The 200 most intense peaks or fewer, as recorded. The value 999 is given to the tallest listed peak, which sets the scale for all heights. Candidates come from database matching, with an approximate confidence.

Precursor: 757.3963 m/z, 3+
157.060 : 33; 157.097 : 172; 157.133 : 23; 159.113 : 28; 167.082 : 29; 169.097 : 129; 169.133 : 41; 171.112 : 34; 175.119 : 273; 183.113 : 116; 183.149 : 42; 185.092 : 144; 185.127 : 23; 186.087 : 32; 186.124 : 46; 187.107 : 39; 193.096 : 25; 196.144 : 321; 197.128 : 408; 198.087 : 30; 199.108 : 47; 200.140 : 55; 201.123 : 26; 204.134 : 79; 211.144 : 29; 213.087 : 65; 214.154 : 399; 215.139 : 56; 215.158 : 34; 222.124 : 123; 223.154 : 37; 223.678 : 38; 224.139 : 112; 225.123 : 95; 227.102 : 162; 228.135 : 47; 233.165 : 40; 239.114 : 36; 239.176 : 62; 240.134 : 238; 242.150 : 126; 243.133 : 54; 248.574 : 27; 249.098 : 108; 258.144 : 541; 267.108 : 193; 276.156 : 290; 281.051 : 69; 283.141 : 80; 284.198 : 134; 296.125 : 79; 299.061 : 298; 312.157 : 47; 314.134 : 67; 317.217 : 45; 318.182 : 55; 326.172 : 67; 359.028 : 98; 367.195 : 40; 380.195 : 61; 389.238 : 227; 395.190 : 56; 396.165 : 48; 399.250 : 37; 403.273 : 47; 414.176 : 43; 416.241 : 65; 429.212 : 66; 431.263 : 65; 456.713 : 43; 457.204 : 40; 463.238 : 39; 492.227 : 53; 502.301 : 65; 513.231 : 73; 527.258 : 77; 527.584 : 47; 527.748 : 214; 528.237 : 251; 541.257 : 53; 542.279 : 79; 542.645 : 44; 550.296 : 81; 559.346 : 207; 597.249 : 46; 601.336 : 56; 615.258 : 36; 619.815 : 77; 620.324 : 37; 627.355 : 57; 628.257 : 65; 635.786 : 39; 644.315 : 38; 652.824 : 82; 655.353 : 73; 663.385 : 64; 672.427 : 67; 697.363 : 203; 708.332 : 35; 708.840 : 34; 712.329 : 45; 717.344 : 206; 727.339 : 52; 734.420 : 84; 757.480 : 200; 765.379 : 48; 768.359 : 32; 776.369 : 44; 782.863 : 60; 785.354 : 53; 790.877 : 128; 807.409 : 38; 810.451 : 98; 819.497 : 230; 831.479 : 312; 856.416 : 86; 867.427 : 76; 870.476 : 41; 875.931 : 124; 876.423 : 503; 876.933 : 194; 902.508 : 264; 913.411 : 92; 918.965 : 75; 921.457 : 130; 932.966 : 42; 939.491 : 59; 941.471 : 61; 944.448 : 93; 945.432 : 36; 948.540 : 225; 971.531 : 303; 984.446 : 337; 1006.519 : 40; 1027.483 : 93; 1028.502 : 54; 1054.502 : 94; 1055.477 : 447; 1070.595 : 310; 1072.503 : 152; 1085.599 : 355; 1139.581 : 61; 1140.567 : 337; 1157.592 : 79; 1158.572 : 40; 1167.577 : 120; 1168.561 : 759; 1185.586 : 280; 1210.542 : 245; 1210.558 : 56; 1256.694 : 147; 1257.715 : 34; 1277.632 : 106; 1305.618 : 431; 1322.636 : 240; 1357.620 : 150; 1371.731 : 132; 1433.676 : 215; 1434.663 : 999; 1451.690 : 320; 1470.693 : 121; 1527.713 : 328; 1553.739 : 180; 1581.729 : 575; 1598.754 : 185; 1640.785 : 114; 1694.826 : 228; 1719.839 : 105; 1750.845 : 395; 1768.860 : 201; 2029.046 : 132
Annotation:
- 276.156: y(2)
- 389.238: y(3)
- 559.346: y(5)
- 672.427: y(6)
- 819.497: y(7)
- 948.540: y(8)
- 1085.599: y(9)
- 870.476: y(15)++
- 2029.046: y(18)
- 242.150: b(2)
- 1072.503: b(10)
- 1185.586: b(11)
- 1322.636: b(12)
- 1451.690: b(13)
- 1598.754: b(14)
- 856.416: b(15)++
- 1768.860: b(16)
- 941.471: b(17)++
- 258.144: y(2)-H2O
- 224.139: b(2)-H2O
- 225.123: b(2)-NH3
- 312.157: b(3)-NH3
- 513.231: b(5)-H2O
- 628.257: b(6)-H2O
- 913.411: b(8)-NH3
- 456.713: b(8)-H2O++
- 457.204: b(8)-NH3++
- 984.446: b(9)-NH3
- 492.227: b(9)-H2O++
- 1054.502: b(10)-H2O
- 1055.477: b(10)-NH3
- 527.748: b(10)-H2O++
- 528.237: b(10)-NH3++
- 1167.577: b(11)-H2O
- 1168.561: b(11)-NH3
- 1305.618: b(12)-NH3
- 652.824: b(12)-H2O++
- 1433.676: b(13)-H2O
- 1434.663: b(13)-NH3
- 717.344: b(13)-H2O++
- 1581.729: b(14)-NH3
- 790.877: b(14)-H2O++
- 1694.826: b(15)-NH3
- 1750.845: b(16)-H2O
- 875.931: b(16)-H2O++
- 876.423: b(16)-NH3++
- 932.966: b(17)-NH3++
- 214.154: a(2)
- 1157.592: a(11)
- 157.133: internal AI-CO
- 171.112: internal LG
- 183.113: internal LS-H2O
- 185.127: internal AI
- 201.123: internal LS
- 215.139: internal IE-CO
- 239.114: internal HE-CO
- 243.133: internal IE
- 249.098: internal HE-H2O
- 267.108: internal HE
- 284.198: internal LGL
- 318.182: internal FLG
- 380.195: internal IHE
- 396.165: internal HEF-H2O
- 414.176: internal HEF
- 431.263: internal FLGL
- 527.258: internal IHEF
- 215.158: a(2) isotope
Suggested sequence: QLSSDDRQAAIHEFLGLIEK
Match confidence: 99%
Mods: none
Molecular formula: C99H160N28O33
Theoretical neutral mass: 2269.1703 Da
Mass error: -1.4 ppm
Intensity explained: 55%
Backbone bonds with an ion: 11 of 19
Protein: Coproheme decarboxylase (chdC, A0A0B6A7I7)
Measured neutral mass: 2269.167 Da

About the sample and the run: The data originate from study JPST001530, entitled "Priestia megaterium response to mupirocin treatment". Origin (species): Priestia megaterium NBRC 15308 = ATCC 14581. Experimental condition: strain: NBRC 15308 (ATCC 14581). Proteolytic enzyme: trypsin. Run on Q Exactive.